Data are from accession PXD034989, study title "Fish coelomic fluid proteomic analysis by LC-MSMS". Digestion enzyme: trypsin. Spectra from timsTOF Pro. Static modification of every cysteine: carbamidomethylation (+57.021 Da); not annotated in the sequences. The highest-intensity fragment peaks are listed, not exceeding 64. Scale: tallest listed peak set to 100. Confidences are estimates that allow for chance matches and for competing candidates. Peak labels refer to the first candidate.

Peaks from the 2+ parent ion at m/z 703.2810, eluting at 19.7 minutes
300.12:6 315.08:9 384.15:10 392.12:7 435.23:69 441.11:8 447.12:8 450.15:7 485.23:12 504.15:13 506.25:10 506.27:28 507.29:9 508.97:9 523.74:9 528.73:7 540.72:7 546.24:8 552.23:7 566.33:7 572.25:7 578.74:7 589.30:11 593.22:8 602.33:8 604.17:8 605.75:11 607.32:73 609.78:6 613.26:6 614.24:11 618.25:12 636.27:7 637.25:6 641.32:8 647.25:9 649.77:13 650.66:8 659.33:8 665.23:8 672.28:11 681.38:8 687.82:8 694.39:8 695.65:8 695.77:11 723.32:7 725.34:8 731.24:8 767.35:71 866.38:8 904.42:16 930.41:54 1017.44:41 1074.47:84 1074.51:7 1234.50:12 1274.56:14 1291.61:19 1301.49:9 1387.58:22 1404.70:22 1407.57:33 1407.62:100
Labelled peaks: 435.23 (y3 +PYR), 506.27 (y4 +A), 607.32 (y5 +T), 767.35 (y6 +C), 930.41 (y7 +Y), 1017.44 (y8 +S), 1074.47 (y9 +G), 1234.50 (y10 +C), 589.30 (y5-H2O), 528.73 (y9-H2O(2+)), 637.25 (y11-H2O(2+)), 315.08 (b3-NH3)
First choice: NGCGSYCTAPYR
P(correct): 0.99
Other candidates: nothing close
Molecular formula: C57H84N18O20S2 | Calculated mass: 1404.5551 Da | Share of listed intensity explained: 43% | Backbone bonds with an ion: 8 of 11 | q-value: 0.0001 | Precursor neutral mass: 1404.547 Da | Order taken from the database: N1-G2, P10-R12